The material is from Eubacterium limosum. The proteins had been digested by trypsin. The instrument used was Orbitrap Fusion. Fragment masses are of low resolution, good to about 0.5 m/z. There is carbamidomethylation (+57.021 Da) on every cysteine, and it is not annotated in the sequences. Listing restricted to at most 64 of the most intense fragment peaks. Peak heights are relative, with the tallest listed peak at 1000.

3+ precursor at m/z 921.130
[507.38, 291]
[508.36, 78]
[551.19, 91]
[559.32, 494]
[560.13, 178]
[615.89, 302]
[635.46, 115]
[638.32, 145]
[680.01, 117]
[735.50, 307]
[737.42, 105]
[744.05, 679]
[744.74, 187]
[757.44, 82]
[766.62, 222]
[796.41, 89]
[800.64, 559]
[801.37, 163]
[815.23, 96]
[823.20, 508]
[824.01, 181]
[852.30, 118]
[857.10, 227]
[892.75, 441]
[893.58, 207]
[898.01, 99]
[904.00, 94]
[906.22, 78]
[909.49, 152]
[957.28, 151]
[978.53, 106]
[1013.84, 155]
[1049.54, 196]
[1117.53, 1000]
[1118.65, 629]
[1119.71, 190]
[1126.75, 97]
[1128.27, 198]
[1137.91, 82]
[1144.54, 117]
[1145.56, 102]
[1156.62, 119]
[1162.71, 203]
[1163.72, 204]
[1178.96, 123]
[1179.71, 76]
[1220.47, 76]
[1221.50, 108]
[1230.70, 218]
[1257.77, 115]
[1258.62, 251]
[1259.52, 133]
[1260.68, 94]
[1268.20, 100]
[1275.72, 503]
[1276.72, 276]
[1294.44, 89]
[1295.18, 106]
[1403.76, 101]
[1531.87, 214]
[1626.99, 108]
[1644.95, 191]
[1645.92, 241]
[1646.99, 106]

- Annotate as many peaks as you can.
    1117.53 y9
  744.05 y12^2
  1118.65 y9 iso1
  800.64 y13^2
  823.20 b14^2
  1275.72 b11
  559.32 y9^2
  892.75 y15^2
  615.89 y10^2
  507.38 y4
  1276.72 b11 iso1
  1645.92 b14 iso1
  857.10 y14^2
  766.62 b13^2
  1230.70 y10
  1531.87 b13
  1162.71 b10
  1128.27 b19^2
  1049.54 b9
  1644.95 b14
  1013.84 y17^2
  957.28 y16^2
  638.32 b11^2
  1178.96 y20^2
  1156.62 b20^2
  680.01 y11^2
  1257.77 b11-18
  635.46 y5
  978.53 b8
  1403.76 b12
  1294.44 b22^2
  757.44 b13-18^2
  508.36 y4 iso1
  1220.47 b21^2

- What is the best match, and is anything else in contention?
  EIYNTDLEALIQQLPQEQQGQFR, probability 99%

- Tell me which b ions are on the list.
  b8, b9, b10, b11, b12, b13, b14, b19, b20, b21 and b22.

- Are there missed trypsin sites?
  Missed sites: 0.

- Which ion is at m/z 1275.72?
  The peak at m/z 1275.72 belongs to b11, i.e. the first 11 residues (EIYNTDLEALI), charge 1+.

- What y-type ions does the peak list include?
  y4, y5, y9, y10, y11, y12, y13, y14, y15, y16, y17 and y20.